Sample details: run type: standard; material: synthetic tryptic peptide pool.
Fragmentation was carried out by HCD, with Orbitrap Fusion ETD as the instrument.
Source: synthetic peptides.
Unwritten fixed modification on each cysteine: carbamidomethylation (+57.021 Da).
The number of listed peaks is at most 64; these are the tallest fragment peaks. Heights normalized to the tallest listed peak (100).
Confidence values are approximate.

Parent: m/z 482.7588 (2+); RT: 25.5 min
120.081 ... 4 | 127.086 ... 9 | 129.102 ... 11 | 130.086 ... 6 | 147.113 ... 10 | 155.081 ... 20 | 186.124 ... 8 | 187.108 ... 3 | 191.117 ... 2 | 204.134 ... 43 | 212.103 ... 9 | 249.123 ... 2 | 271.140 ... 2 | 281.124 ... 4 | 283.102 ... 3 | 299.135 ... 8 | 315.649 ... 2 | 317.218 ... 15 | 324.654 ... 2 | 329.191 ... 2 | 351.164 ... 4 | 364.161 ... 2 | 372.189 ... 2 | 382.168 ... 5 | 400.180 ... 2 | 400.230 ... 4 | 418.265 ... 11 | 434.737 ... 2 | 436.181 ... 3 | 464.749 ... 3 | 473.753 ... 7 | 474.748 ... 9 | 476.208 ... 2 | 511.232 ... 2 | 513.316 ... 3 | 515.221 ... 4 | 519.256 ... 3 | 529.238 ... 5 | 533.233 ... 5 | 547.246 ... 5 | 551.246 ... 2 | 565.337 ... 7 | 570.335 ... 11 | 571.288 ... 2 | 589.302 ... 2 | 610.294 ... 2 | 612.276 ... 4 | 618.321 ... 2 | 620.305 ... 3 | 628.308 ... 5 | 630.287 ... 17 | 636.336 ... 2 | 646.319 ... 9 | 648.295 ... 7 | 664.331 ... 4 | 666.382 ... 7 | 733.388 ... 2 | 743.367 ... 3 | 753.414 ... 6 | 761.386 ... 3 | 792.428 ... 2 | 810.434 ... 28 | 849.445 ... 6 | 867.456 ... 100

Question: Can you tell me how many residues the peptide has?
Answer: 10 residues long.

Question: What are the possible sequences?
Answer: {"PGGSTFTIGK": 0.99}

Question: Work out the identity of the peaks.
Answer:
867.456,y9
204.134,y2
810.434,y8
155.081,b2
630.287,b7-H2O
317.218,y3
418.265,y4
129.102,y1-H2O
147.113,y1
212.103,b3
127.086,a2
299.135,b4
186.124,y2-H2O
473.753,precursor-H2O²⁺
565.337,y5
648.295,b7
666.382,y6
849.445,y9-H2O
753.414,y7
130.086,y1-NH3
529.238,b6-H2O
382.168,b5-H2O
547.246,b6
120.081,imm(F)
281.124,b4-H2O
743.367,b8-H2O
519.256,a6
761.386,b8
187.108,y2-NH3
620.305,a7
400.180,b5
733.388,a8
271.140,a4
249.123,int TF
372.189,a5
792.428,y8-H2O

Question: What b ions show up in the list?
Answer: b2, b3, b4, b5, b6, b7 and b8.

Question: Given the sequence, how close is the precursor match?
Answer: Computed m/z 482.7585, giving +0.5 ppm error.

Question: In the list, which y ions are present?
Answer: y1, y2, y3, y4, y5, y6, y7, y8 and y9.

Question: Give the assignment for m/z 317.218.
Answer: It is y3 at m/z 317.218: the last 3 residues (IGK), charge 1+.